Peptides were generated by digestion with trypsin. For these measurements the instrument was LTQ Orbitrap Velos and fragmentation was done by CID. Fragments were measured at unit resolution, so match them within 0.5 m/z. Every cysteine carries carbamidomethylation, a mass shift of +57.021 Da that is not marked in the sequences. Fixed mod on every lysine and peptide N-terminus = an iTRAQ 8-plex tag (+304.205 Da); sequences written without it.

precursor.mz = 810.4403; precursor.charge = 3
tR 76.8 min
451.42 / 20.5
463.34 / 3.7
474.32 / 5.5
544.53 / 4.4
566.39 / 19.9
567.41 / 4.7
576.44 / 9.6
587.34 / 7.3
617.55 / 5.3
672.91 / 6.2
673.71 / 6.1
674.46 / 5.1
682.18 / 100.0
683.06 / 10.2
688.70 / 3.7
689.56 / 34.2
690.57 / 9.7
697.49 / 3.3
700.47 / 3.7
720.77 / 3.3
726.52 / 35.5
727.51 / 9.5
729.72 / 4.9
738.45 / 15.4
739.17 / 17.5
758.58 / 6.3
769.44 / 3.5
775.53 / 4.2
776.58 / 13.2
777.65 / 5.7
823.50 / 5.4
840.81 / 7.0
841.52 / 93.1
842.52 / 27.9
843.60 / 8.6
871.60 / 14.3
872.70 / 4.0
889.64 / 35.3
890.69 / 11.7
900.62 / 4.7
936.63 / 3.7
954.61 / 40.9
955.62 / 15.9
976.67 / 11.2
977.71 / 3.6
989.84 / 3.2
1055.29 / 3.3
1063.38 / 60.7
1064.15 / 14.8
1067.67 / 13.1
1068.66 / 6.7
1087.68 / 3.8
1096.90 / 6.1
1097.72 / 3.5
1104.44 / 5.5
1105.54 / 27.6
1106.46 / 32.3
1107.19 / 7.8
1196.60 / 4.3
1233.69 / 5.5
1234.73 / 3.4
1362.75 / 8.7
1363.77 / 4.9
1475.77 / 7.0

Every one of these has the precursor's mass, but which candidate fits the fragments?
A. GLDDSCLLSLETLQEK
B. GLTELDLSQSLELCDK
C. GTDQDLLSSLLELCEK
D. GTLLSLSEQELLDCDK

D
b and y ions that find a matching peak: 4 for A, 5 for B, 2 for C and 17 for D.

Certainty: 0.99
Fragment ions: y1 451.42 | b2 463.34 | b8-H2O++ 544.53 | y2 566.39 | y2 isotope 567.41 | b3 576.44 | b9++ 617.55 | b10++ 682.18 | b4 689.56 | b4 isotope 690.57 | y3 726.52 | b11++ 738.45 | b5-H2O 758.58 | b5 776.58 | b5 isotope 777.65 | y4-H2O 823.50 | y4 841.52 | y4 isotope 842.52 | b6 889.64 | b6 isotope 890.69 | y5-H2O 936.63 | y5 954.61 | y5 isotope 955.62 | b7 976.67 | b7 isotope 977.71 | y6 1067.67 | y6 isotope 1068.66 | b8-H2O 1087.68 | y7 1196.60 | b9 1233.69 | b9 isotope 1234.73 | b10 1362.75 | b10 isotope 1363.77 | b11 1475.77